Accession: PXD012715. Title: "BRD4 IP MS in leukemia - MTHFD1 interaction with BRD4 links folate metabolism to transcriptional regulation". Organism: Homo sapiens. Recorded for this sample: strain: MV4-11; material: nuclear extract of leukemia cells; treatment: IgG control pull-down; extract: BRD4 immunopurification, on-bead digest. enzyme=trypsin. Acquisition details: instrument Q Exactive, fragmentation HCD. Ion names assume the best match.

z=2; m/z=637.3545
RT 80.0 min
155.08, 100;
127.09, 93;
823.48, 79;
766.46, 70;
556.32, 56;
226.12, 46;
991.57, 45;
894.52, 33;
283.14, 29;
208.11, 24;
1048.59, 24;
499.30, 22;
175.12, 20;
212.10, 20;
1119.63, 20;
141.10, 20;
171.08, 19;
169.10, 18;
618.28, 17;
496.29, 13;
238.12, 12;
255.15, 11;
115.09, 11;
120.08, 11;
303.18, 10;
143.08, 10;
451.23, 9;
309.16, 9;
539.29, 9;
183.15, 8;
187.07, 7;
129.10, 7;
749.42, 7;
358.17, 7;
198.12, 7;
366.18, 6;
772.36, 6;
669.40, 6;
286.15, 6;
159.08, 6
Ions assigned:
y1 +R: 175.12
y6: 766.46
y7 +Q: 894.52
y8 +P: 991.57
y8²⁺: 496.29
y9 +Q: 1119.63
b2 +GP: 155.08
b3 +Q: 283.14
y6-NH3: 749.42
a2: 127.09
a3: 255.15
PQ-CO internal: 198.12
PQ internal: 226.12
VQ(deam)H internal: 366.18
PQPQ internal: 451.23
Interpretation: GPQPQLVQ(deam)HLR (prob. 90%)
Molecular formula: C56H92N18O16 | Monoisotopic mass: 1272.6939 Da | Explained intensity: 55% | Bond coverage: 5 of 10 | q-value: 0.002 | Organism: Homo sapiens | Measured neutral mass: 1272.694 Da | Order not shown by the fragments: G1-P2, L6-L10